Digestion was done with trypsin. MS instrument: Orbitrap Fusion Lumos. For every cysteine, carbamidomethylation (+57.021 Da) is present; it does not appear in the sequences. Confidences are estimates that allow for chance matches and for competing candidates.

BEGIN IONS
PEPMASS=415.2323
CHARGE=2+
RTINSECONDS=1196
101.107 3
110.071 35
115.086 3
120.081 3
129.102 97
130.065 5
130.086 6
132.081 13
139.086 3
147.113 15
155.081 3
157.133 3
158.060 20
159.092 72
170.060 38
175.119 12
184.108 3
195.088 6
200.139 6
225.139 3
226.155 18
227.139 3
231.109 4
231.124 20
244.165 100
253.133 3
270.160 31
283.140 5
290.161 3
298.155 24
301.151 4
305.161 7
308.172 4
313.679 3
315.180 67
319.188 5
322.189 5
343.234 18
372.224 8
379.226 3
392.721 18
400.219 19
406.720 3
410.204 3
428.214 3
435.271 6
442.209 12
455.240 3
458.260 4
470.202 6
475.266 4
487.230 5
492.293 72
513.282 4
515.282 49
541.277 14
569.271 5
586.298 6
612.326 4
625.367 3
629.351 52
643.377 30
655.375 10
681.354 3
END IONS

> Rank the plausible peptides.
WKGDVPK
Confidence: very strong, 99%
Not ruled out: none in contention

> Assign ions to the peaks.
244.165 y2+; 129.102 y1-H2O+; 159.092 imm. W; 315.180 b2+; 515.282 y5+; 643.377 y6+; 298.155 b2-NH3+; 400.219 internal KGDV; 343.234 y3+; 226.155 y2-H2O+; 147.113 y1+; 130.086 y1-NH3+; 586.298 b5+; 470.202 b4-NH3+; 322.189 y6++; 487.230 b4+; 569.271 b5-NH3+; 301.151 internal KGD; 458.260 y4+; 313.679 y6-NH3++; 101.107 imm. K; 625.367 y6-H2O+; 227.139 y2-NH3+; 406.720 parent-NH3++

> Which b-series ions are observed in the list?
b2, b4 and b5.